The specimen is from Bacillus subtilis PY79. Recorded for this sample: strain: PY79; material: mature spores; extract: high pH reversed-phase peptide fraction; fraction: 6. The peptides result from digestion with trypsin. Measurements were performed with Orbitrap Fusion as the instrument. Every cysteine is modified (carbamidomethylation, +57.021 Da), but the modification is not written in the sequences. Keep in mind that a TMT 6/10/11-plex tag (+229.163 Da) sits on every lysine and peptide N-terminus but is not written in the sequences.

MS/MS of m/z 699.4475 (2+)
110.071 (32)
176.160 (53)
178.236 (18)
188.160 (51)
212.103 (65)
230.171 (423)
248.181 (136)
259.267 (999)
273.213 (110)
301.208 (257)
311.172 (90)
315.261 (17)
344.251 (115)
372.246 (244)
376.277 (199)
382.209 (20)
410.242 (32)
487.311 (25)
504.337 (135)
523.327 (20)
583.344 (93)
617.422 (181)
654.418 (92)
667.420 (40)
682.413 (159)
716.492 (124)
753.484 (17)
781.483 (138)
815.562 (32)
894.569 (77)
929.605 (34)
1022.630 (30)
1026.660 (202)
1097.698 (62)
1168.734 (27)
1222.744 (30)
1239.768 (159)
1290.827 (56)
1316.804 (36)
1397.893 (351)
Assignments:
- y_1, 376.277
- y_2, 504.337
- y_3, 617.422
- y_4, 716.492
- y_5, 815.562
- y_6, 929.605
- y_7, 1026.660
- y_8, 1097.698
- b_1, 301.208
- b_2, 372.246
- b_4, 583.344
- b_5, 682.413
- b_6, 781.483
- b_7, 894.569
- b_8, 1022.630
- y_2-NH3, 487.311
- a_1, 273.213
- a_2, 344.251
- a_5, 654.418
- a_6, 753.484
- precursor, 1397.893
- int PN, 212.103
- int PNV, 311.172
- int APNV, 382.209
- int PNVV, 410.242
- int PNVVL, 523.327
- tag ion, 230.171
Match: AAPNVVLQK
Confidence: confident, 99%
Next best: nothing close
Modifications: only the fixed ones
Molecular formula: C58[13C]8H114N14[15N]2O16
Calculated mass: 1396.8808 Da
Mass error: -0.2 ppm
Backbone bonds with an ion: 8 of 8
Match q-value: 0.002
Source protein: Large ribosomal subunit protein uL3 (rplC, P42920)
Position in protein: 30-38
Order not fixed by the main ion series: none